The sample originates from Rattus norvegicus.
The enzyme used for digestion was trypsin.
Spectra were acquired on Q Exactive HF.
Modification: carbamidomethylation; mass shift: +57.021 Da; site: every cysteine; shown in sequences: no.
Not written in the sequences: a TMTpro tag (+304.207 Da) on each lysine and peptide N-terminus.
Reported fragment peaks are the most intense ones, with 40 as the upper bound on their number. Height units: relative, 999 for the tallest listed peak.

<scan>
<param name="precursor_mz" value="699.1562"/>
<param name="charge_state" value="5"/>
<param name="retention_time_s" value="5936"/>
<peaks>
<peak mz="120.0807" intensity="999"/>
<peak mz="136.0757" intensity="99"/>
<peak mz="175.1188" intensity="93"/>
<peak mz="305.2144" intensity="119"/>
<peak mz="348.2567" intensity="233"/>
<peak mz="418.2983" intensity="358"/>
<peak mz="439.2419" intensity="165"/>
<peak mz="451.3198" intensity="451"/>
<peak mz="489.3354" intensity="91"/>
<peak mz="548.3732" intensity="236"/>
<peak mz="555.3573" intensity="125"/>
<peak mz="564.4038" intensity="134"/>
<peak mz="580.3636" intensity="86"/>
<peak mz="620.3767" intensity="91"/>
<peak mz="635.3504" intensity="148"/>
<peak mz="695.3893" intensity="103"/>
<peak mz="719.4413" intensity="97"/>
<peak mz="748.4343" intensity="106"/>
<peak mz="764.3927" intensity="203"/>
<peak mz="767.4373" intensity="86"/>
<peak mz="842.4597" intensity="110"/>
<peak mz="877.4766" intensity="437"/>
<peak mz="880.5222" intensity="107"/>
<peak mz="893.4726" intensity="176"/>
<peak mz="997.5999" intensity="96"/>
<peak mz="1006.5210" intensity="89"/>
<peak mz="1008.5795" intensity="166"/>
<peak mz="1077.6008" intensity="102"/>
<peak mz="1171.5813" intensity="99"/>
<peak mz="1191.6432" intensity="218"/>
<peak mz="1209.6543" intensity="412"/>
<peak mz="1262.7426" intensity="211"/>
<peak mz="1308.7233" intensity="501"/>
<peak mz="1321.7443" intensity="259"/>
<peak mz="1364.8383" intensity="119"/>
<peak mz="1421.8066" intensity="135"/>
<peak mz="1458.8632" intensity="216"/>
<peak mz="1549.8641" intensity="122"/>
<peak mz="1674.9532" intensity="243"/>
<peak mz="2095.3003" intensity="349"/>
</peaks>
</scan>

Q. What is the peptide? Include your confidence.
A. LHPDLQSNVLQVDSEFTEEEIEFLEAR - confident

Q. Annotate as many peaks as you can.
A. [(120.0807, "F immonium"), (175.1188, "y1"), (305.2144, "tag ion"), (418.2983, "b1"), (439.2419, "y7(2+)"), (555.3573, "b2"), (635.3504, "y5"), (764.3927, "y6"), (767.4373, "b4"), (877.4766, "y7"), (880.5222, "b5"), (1006.5210, "y8"), (1008.5795, "b6"), (1077.6008, "b7-H2O"), (1191.6432, "b8-H2O"), (1209.6543, "b8"), (1308.7233, "b9"), (1421.8066, "b10"), (1549.8641, "b11")]

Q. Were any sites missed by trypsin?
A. Count: 0.

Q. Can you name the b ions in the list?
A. b1, b2, b4, b5, b6, b8, b9, b10 and b11.

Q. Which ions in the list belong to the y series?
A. y1, y5, y6, y7 and y8.

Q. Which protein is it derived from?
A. Glutathione hydrolase 7 (Ggt7, Q99MZ4), residues 596 to 622; number of other genes with the same peptide: 1.